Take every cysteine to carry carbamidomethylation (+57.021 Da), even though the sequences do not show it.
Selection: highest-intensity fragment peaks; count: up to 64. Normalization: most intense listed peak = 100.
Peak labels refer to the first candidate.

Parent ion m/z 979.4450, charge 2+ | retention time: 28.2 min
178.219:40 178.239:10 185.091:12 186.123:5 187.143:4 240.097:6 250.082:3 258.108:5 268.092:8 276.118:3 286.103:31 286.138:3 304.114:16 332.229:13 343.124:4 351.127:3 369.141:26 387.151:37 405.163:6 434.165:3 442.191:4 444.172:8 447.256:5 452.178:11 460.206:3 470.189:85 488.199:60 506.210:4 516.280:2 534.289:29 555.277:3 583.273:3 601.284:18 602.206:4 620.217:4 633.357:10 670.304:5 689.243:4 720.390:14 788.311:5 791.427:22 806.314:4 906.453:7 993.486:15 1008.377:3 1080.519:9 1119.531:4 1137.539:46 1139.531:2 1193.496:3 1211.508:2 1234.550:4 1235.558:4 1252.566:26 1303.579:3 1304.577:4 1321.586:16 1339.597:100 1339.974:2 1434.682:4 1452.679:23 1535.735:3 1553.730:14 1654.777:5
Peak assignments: GK internal = 186.123; a3 = 276.118; b3-H2O = 286.103; b3 = 304.114; y3 = 332.229; b4-H2O = 387.151; b4 = 405.163; y4 = 447.256; b5-H2O = 488.199; b5 = 506.210; y5-H2O = 516.280; y5 = 534.289; b6-H2O = 601.284; y6 = 633.357; y14++ = 670.304; y7 = 720.390; y8 = 791.427; y9 = 906.453; y10 = 993.486; y11 = 1080.519; y12-H2O = 1119.531; y12 = 1137.539; y13-H2O = 1234.550; y13-H2O isotope = 1235.558; y13 = 1252.566; y14-H2O = 1321.586; y14 = 1339.597; y15-H2O = 1434.682; y15 = 1452.679; y16 = 1553.730; y17 = 1654.777
Possible sequences:
* [+27.9949]-SSTTTISDGSSDASVSDGKK (prob. 0.60)
* S[+27.9949]STTTISDGSSDASVSDGKK (prob. 0.15)
* SS[+27.9949]TTTISDGSSDASVSDGKK (prob. 0.15)
Precursor neutral mass: 1956.875 Da

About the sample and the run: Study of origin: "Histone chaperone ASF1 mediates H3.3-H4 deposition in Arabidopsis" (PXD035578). The specimen is from Arabidopsis thaliana. Proteins were digested with trypsin. The technique used to fragment the peptides was HCD.